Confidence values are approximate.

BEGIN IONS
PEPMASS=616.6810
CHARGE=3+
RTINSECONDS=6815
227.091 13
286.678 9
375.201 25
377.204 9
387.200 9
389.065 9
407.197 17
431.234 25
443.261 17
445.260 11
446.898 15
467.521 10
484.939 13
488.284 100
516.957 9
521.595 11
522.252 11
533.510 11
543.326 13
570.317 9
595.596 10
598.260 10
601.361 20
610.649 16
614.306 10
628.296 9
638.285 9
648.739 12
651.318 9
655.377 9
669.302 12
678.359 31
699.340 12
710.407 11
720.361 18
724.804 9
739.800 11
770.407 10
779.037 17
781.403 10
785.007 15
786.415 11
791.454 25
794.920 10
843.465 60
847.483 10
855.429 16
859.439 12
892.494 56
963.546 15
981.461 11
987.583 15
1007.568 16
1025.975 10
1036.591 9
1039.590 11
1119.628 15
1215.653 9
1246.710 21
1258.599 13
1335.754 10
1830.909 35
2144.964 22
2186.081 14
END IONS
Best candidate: KLW[+15.9949]AYLTINQLLAER, probability 70%
Neutral mass: 1847.021 Da
Assigned peaks: 488.284 [y4]; 843.465 [y7]; 892.494 [b7]; 678.359 [b5]; 375.201 [y3]; 791.454 [b6]; 601.361 [y5]; 1119.628 [b9]; 987.583 [b8-H2O]; 1039.590 [y9-H2O]; 794.920 [y13-H2O^2+]

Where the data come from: The sample material stems from Homo sapiens. Sample conditions: material: esophageal biopsy. Cleaved with trypsin. Run on timsTOF Pro 2.